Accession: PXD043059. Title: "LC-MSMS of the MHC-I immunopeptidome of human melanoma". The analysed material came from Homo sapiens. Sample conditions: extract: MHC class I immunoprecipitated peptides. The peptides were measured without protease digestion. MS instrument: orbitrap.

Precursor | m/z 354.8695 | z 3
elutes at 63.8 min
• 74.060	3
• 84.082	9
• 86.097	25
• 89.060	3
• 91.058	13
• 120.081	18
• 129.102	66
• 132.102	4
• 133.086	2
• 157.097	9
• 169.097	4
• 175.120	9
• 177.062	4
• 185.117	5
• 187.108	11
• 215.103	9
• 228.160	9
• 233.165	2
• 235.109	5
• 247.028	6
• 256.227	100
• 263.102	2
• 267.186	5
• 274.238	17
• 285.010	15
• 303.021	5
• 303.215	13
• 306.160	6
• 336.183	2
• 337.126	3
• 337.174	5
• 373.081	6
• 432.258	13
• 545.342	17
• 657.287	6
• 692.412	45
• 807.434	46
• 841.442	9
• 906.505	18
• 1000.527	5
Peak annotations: [(129.102, "a2"), (807.434, "y6"), (692.412, "y5"), (86.097, "L/I immonium"), (906.505, "y7"), (120.081, "F immonium"), (545.342, "y4"), (303.215, "y2"), (432.258, "y3"), (187.108, "internal VD-28"), (175.120, "y1"), (157.097, "b2"), (84.082, "K-17 immonium"), (215.103, "internal VD"), (235.109, "internal DF-28"), (263.102, "internal DF")]
Leading candidate: GVVDFLEKR - high
Mods: none | Molecular formula: C48H79N13O14 | Mass error: -0.3 ppm | Matched intensity: 57% | Bonds covered: 7 of 8 | From protein: Transmembrane protein 245 (TMEM245, Q9H330)